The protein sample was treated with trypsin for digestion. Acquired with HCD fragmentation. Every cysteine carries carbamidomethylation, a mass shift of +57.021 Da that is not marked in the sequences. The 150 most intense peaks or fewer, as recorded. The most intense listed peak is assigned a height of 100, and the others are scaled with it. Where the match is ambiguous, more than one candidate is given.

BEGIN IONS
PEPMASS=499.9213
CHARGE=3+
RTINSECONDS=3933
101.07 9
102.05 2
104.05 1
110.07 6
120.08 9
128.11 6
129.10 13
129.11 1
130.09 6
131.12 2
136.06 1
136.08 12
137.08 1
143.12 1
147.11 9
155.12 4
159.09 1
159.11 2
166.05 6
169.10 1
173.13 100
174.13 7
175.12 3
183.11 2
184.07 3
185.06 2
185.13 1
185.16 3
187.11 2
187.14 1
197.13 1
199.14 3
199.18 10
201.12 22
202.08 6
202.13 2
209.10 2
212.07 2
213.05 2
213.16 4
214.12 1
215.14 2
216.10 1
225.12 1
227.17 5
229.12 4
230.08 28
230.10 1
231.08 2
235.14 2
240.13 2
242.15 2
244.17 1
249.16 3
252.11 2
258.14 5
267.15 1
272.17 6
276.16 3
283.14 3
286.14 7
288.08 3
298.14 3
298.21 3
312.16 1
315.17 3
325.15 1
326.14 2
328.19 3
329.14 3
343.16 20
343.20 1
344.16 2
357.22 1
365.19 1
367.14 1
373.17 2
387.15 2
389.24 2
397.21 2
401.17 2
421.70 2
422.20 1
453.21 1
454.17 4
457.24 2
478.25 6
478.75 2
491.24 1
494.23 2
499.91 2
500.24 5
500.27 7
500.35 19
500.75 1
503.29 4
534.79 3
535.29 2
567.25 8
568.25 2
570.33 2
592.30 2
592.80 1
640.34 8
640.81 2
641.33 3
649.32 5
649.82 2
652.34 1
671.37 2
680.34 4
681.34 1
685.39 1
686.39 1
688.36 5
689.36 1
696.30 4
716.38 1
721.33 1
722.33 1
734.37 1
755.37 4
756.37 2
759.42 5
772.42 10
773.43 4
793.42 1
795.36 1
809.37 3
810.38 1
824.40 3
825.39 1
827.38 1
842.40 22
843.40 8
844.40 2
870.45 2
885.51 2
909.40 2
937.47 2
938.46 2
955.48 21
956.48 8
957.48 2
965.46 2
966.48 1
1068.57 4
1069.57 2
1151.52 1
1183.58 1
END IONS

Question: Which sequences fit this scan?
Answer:
1. TVNDILSDHNIEK (0.99)

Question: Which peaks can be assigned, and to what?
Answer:
  147.11 y1 +K
  276.16 y2 +E
  389.24 y3 +I
  503.29 y4 +N
  640.34 y5 +H
  755.37 y6 +D
  842.40 y7 +S
  421.70 y7++
  955.48 y8 +L
  478.25 y8++
  1068.57 y9 +I
  534.79 y9++
  1183.58 y10 +D
  592.30 y10++
  649.32 y11++ +N
  201.12 b2 +TV
  315.17 b3 +N
  129.10 y1-H2O
  130.09 y1-NH3
  258.14 y2-H2O
  312.16 y5-NH3++
  824.40 y7-H2O
  937.47 y8-H2O
  938.46 y8-NH3
  640.81 y11-NH3++
  183.11 b2-H2O
  298.14 b3-NH3
  173.13 a2
  199.18 internal IL-CO
  202.08 internal ND-CO
  214.12 internal VN
  227.17 internal IL
  229.12 internal DI
  230.08 internal ND
  252.11 internal HN
  329.14 internal VND
  343.16 internal NDI
  365.19 internal HNI
  367.14 internal DHN
  454.17 internal SDHN
  494.23 internal HNIE
  102.05 immonium E
  110.07 immonium H
  174.13 a2 isotope
  202.13 b2 isotope
  231.08 internal ND isotope
  344.16 internal NDI isotope
  422.20 y7++ isotope
  478.75 y8++ isotope
  535.29 y9++ isotope
  592.80 y10++ isotope
  649.82 y11++ isotope
  756.37 y6 isotope
  843.40 y7 isotope
  844.40 y7 2nd isotope
  956.48 y8 isotope
  957.48 y8 2nd isotope
  1069.57 y9 isotope

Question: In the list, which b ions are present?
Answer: b2 and b3.

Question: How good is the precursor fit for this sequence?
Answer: With a calculated m/z of 499.9230, the error comes to -3.3 ppm.

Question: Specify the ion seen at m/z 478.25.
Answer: m/z 478.25: y8++, the last 8 residues (LSDHNIEK), charge 2+.

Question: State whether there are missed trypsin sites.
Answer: No.